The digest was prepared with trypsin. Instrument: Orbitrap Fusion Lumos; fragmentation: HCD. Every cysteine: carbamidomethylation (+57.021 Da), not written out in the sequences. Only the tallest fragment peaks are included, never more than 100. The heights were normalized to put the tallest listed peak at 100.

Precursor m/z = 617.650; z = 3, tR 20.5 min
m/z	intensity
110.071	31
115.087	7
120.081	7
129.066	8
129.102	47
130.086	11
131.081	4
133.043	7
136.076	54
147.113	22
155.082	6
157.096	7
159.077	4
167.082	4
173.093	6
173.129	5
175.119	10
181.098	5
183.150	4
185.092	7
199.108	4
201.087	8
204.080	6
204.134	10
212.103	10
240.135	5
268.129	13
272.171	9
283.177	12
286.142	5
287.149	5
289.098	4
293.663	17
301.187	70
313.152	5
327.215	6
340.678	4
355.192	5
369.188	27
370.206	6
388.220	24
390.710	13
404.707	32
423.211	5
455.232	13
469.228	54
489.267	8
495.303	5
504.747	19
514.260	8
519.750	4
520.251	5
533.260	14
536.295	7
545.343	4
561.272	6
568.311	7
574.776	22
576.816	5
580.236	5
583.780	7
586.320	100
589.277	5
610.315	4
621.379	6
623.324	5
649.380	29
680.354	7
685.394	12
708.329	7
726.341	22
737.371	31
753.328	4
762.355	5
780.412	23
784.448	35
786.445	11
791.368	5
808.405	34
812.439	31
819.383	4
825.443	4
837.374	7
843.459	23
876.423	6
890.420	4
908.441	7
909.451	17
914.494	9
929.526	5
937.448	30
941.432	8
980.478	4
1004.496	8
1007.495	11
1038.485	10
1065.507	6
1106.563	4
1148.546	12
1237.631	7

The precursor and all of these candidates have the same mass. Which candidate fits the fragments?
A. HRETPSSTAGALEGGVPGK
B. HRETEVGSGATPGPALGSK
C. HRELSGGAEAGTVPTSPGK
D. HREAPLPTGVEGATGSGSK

Option C.

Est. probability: 99%
Fragment matches: y1+ = 147.11; y2+ = 204.13; y3+ = 301.19; y4+ = 388.22; y5+ = 489.27; y6+ = 586.32; y6++ = 293.66; y7+ = 685.39; y9+ = 843.46; y10+ = 914.49; b3+ = 423.21; b4+ = 536.30; b5+ = 623.32; b6+ = 680.35; b6++ = 340.68; b7+ = 737.37; b7++ = 369.19; b8+ = 808.41; b8++ = 404.71; b9+ = 937.45; b9++ = 469.23; b10++ = 504.75; b11+ = 1065.51; b11++ = 533.26; b12++ = 583.78; y1-H2O+ = 129.10; y1-NH3+ = 130.09; y3-H2O+ = 283.18; y4-H2O+ = 370.21; y6-H2O+ = 568.31; y9-H2O+ = 825.44; b12-H2O+ = 1148.55; b12-H2O++ = 574.78; a8+ = 780.41; a9+ = 909.45; int. GA = 129.07; int. GT-CO = 131.08; int. PG = 155.08; int. SP-CO = 157.10; int. GT = 159.08; int. SP-H2O = 167.08; int. AE-CO = 173.09; int. PT-H2O = 181.10; int. SP = 185.09; int. PT = 199.11; int. AE = 201.09; int. PTS-H2O = 268.13; int. PTS = 286.14; Imm-H = 110.07